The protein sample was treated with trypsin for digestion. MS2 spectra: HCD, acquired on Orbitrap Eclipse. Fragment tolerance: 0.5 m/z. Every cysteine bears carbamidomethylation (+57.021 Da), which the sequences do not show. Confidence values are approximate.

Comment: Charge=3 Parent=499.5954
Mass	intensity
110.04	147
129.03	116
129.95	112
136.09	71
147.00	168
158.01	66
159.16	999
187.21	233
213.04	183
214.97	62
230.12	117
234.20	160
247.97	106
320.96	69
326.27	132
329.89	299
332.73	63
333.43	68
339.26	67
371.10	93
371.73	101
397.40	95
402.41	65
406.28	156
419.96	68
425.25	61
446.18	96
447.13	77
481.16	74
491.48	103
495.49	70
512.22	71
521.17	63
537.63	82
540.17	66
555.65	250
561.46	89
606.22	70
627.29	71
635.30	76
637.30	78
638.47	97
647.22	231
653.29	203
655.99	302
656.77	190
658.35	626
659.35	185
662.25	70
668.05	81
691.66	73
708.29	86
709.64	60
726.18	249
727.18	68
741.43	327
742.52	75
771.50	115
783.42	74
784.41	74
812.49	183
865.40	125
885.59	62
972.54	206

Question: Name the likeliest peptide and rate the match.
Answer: SVSNHSNLPDIVSK, probability 0.99

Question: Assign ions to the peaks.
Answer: 147.00 (y1) | 234.20 (y2) | 446.18 (y4) | 561.46 (y5) | 658.35 (y6) | 329.89 (y6 2+) | 771.50 (y7) | 885.59 (y8) | 972.54 (y9) | 555.65 (y10 2+) | 655.99 (y12 2+) | 187.21 (b2) | 726.18 (b7) | 708.29 (b7-H2O) | 159.16 (a2) | 110.04 (imm. H) | 659.35 (y6 isotope) | 727.18 (b7 isotope)

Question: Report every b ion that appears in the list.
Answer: b2 and b7.